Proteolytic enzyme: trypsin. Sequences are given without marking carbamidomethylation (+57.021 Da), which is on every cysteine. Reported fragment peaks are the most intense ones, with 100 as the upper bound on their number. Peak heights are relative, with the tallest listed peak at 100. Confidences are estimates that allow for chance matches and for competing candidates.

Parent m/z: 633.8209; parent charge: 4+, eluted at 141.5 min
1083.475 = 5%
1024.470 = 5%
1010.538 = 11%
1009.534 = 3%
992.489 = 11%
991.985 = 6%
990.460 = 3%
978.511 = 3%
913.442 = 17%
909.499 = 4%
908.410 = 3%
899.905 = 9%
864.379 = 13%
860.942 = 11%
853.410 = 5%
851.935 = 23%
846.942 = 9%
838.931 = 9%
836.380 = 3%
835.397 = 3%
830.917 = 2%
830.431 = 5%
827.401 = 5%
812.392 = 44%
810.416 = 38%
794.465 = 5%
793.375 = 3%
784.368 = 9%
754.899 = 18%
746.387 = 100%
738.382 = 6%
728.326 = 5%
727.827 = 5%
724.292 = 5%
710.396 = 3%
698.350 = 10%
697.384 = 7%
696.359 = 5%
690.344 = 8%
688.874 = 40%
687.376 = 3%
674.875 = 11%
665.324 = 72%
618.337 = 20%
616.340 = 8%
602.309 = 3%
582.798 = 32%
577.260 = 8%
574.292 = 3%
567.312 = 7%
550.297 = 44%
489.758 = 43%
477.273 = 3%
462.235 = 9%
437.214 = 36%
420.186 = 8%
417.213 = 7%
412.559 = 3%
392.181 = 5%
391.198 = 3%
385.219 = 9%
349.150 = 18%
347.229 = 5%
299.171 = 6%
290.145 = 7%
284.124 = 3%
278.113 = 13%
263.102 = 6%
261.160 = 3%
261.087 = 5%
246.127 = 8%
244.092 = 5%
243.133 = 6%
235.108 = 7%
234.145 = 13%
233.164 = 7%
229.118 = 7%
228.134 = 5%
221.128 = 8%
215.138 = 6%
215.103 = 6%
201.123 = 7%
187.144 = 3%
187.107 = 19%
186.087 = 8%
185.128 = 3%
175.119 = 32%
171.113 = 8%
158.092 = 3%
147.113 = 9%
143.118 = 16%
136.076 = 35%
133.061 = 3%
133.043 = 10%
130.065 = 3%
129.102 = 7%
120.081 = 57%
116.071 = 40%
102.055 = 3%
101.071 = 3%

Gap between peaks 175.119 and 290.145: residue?
Subtraction gives 115.026, which matches the residue mass of aspartate (D) (115.027).

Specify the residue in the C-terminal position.
R, arginine.

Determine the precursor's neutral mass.
Neutral mass: 2531.254 Da; formula: (m/z − 1.00728) × 4.

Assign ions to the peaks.
mz,ion
175.12,y(1)
290.15,y(2)
437.21,y(3)
550.30,y(4)
665.32,y(5)
812.39,y(6)
913.44,y(7)
835.40,y(13)^2
229.12,b(2)
385.22,b(3)
978.51,b(9)
489.76,b(9)^2
582.80,b(10)^2
688.87,b(12)^2
746.39,b(13)^2
810.42,b(14)^2
860.94,b(15)^2
574.29,b(15)^3
991.99,b(17)^2
158.09,y(1)-NH3
420.19,y(3)-NH3
1024.47,y(8)-NH3
851.94,b(15)-H2O^2
201.12,a(2)
233.16,int. LF-CO
235.11,int. FD-CO
244.09,int. DQ
261.16,int. LF
263.10,int. FD
101.07,imm Q
120.08,imm F
992.49,b(17)^2 isotope

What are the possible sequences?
{"IDRPGARPDWVLDQTFDLFDR": 0.99}

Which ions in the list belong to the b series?
b2, b3, b9, b10, b12, b13, b14, b15 and b17.

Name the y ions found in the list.
y1, y2, y3, y4, y5, y6, y7 and y13.